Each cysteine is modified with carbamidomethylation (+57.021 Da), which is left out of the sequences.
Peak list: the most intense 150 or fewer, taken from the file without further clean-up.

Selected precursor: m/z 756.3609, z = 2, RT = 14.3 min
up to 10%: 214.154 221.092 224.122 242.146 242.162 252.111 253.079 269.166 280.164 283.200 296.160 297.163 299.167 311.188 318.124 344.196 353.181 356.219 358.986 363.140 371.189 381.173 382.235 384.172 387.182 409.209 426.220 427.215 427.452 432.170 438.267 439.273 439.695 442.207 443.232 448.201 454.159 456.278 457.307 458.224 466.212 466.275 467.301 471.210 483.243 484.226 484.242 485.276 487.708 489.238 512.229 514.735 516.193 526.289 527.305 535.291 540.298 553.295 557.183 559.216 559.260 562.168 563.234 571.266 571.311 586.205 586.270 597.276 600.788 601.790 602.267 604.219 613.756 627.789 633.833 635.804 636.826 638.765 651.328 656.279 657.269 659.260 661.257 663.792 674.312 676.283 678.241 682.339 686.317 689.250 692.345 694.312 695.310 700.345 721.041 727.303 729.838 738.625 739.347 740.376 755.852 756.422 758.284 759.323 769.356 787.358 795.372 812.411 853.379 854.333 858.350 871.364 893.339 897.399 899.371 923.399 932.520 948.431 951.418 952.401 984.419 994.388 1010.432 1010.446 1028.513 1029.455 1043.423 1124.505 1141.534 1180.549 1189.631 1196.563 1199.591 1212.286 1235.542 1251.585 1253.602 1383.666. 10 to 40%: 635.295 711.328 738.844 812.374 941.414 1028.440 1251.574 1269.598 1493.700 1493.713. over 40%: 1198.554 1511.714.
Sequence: ELAGLSETNNGHNR (0.99)
Formula: C60H98N22O24 | Theoretical neutral mass: 1510.7124 Da | Mass error: -3.4 ppm | Bond coverage: 10 of 13 | Neutral mass: 1510.707 Da
Ions assigned: 252.11: int. HN; 296.16: b_3-H2O; 353.18: b_4-H2O; 371.19: b_4; 426.22: y_3; 432.17: int. SETN; 466.21: y_4-NH3; 466.28: b_5-H2O; 471.21: y_8^2+; 483.24: y_4; 514.74: y_9^2+; 553.30: b_6-H2O; 571.27: y_10^2+; 571.31: b_6; 597.28: y_5; 635.30: y_12^2+; 682.34: b_7-H2O; 694.31: y_6-NH3; 695.31: y_6-NH3 M+1; 700.35: b_7; 711.33: y_6; 812.37: y_7; 923.40: y_8-H2O; 941.41: y_8; 1010.45: y_9-H2O; 1028.44: y_9; 1124.51: y_10-NH3; 1141.53: y_10; 1180.55: y_11-H2O; 1198.55: y_11; 1251.57: y_12-H2O; 1269.60: y_12; 1511.71: parent

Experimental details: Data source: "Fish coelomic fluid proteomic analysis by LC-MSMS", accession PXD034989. Digestion enzyme: trypsin. The peptides were measured on timsTOF Pro.